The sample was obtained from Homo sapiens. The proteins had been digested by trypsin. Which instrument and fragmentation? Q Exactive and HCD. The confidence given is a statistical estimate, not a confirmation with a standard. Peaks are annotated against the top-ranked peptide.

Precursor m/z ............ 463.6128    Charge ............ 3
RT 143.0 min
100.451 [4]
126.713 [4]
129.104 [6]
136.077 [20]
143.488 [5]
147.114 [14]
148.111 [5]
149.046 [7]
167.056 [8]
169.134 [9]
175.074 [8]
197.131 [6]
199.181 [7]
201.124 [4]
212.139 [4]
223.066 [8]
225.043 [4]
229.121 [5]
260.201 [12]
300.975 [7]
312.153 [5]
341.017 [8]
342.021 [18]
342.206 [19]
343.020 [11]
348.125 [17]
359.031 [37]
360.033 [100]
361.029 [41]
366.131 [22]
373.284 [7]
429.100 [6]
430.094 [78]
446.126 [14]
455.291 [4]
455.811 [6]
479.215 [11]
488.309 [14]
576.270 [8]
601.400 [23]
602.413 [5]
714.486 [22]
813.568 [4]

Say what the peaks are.
147.11 y1 +K, 260.20 y2 +I, 373.28 y3 +I, 488.31 y4 +D, 601.40 y5 +L, 714.49 y6 +I, 455.81 y8++ +PV, 366.13 b3 +DSY, 479.22 b4 +L, 576.27 b5 +P, 129.10 y1-H2O, 348.13 b3-H2O, 175.07 a2, 342.21 internal-ILD, 455.29 internal-ILDI, 136.08 Imm-Y

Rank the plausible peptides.
DSYLPVILDIIK
Confidence in the match: 0.99

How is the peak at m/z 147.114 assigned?
The m/z 147.114 peak is y1, meaning the last residue (K), charge 1+.